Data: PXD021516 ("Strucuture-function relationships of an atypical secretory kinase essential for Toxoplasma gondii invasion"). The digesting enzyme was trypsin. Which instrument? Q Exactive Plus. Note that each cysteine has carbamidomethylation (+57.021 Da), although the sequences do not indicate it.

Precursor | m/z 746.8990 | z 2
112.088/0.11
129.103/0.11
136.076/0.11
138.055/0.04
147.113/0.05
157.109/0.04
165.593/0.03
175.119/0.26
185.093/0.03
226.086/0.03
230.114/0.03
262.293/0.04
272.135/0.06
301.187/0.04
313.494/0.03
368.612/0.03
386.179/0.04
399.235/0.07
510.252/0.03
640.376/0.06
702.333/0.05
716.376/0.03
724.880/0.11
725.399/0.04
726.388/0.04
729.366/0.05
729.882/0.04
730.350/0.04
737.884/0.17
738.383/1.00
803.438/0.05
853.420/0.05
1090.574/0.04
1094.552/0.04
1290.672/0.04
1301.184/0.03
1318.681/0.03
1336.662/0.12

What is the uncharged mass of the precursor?
Neutral mass = 2 × (m/z − 1.00728) = 1491.783 Da.

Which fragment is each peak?
- 175.119: y1 +R
- 853.420: y7
- 1094.552: y9 +QL
- 1336.662: y11 +LE
- 399.235: b3 +RLE
- 640.376: b5 +QL
- 803.438: b6 +Y
- 1090.574: b9 +STV
- 1318.681: b11 +NN
- 157.109: y1-18
- 272.135: y2-17
- 386.179: y3-17
- 1290.672: a11
- 737.884: precursor-18^2
- 738.383: precursor-17^2
- 112.088: R-17 immonium
- 136.076: Y immonium

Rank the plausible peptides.
RLEQLYSTVNNR [firm]

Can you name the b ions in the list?
b3, b5, b6, b9 and b11.

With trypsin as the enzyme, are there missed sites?
1; cleavage was missed after R1.

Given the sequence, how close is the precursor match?
The m/z calculates to 746.8970, so the error is +2.7 ppm.

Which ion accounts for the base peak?
m/z 738.383, ion precursor-17^2, the whole peptide after loss of ammonia.